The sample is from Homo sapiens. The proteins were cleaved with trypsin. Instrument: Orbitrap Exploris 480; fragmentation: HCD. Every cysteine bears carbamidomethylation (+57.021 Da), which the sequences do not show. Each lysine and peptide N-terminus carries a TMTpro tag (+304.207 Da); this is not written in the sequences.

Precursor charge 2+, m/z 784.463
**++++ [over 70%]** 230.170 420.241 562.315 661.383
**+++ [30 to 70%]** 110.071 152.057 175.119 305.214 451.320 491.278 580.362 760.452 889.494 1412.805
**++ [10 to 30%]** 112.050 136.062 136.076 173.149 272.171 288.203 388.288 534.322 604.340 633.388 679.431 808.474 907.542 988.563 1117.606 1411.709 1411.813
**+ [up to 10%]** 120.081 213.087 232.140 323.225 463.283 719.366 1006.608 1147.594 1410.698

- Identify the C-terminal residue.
  Residue: lysine (K).

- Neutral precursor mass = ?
  The neutral mass is 1566.911 Da, from (m/z − 1.00728) × 2.

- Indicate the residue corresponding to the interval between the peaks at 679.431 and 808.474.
  gap=129.043; residue=glutamate (E); residue mass=129.043

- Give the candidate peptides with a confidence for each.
  DAAVVEVEK
Confidence: 0.99

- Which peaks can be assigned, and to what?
  451.320 [y1 +K] | 580.362 [y2 +E] | 679.431 [y3 +V] | 808.474 [y4 +E] | 907.542 [y5 +V] | 1006.608 [y6 +V] | 420.241 [b1 +D] | 491.278 [b2 +A] | 562.315 [b3 +A] | 661.383 [b4 +V] | 760.452 [b5 +V] | 889.494 [b6 +E] | 988.563 [b7 +V] | 1117.606 [b8 +E] | 463.283 [a2] | 534.322 [a3] | 633.388 [a4] | 305.214 [cleaved tag]